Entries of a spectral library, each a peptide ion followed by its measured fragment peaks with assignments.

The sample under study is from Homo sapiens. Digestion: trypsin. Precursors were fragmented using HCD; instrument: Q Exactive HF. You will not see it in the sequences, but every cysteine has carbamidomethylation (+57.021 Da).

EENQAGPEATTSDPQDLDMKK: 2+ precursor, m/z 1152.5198
129.103	105	y(1)-H2O
133.639	51	?
138.056	81	?
163.061	80	?
168.066	87	?
204.086	177	?
217.640	324	?
243.109	103	int(NQ)
298.137	53	?
303.072	84	?
303.107	83	?
355.126	62	b(3)-H2O
366.138	64	?
372.150	79	int(ENQ)
406.247	135	y(3)
483.184	146	b(4)-H2O
501.196	162	b(4)
521.275	96	y(4)
554.221	151	b(5)-H2O
555.212	58	b(5)-NH3
569.256	51	int(PQDLD)
572.232	123	b(5)
611.239	69	b(6)-H2O
612.229	59	b(6)-NH3
629.251	123	b(6)
634.359	113	y(5)
745.393	88	?
749.392	56	y(6)
759.319	83	?
765.359	54	?
830.344	49	?
838.899	57	?
847.462	74	?
849.408	52	?
866.905	103	y(16)(2+)
902.428	72	y(17)(2+)
956.483	49	y(8)-H2O
958.412	57	?
961.496	67	?
962.516	134	?
974.501	999	y(8)
985.422	63	?
1008.396	70	?
1023.487	91	y(19)(2+)
1089.536	60	y(9)
1135.001	71	?
1139.556	67	?
1140.540	60	?
1143.510	165	prec-H2O(2+)
1144.015	271	prec-NH3(2+)
1164.593	204	?
1166.573	50	?
1176.568	140	y(10)
1208.599	230	?
1209.587	163	?
1277.605	141	y(11)
1330.520	98	b(13)
1378.643	245	y(12)
1449.708	134	y(13)
1450.682	71	?
1675.782	226	y(15)
1732.821	410	y(16)
1803.862	102	y(17)
1921.431	58	?
Confidence: 99%

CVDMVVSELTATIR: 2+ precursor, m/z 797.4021
102.056	44	immonium E
104.053	58	immonium M
109.949	44	?
110.072	81	?
120.081	85	?
129.103	57	?
130.087	114	?
133.043	145	a(1)
136.076	273	?
141.102	57	?
143.118	101	?
155.118	58	?
169.097	74	?
171.113	64	?
175.121	127	y(1)
183.149	88	?
185.092	78	?
185.165	45	?
186.124	44	?
201.124	44	?
203.103	78	?
203.122	56	?
211.144	66	?
215.085	53	?
232.112	775	a(2)
242.114	175	?
247.076	82	int(DM)
260.102	235	?
288.204	41	y(2)
303.415	65	?
345.214	95	?
346.143	110	int(VDM)
353.722	67	?
373.210	59	?
375.134	865	b(3)
389.250	63	y(3)
415.164	63	?
430.177	85	?
445.209	62	int(VDMV)
460.285	84	y(4)
474.201	45	?
478.178	103	a(4)
489.268	51	?
506.173	295	b(4)
514.232	49	?
561.338	100	y(5)
577.249	93	a(5)
605.243	132	b(5)
674.420	142	y(6)
706.436	340	?
803.463	120	y(7)
819.519	80	?
866.464	122	?
890.494	691	y(8)
971.544	42	y(9)-H2O
989.563	999	y(9)
1019.472	58	?
1041.560	74	?
1088.632	388	y(10)
1110.635	70	?
1219.673	142	y(11)
1239.670	47	?
1334.701	493	y(12)
1612.889	58	?
Confidence: 99%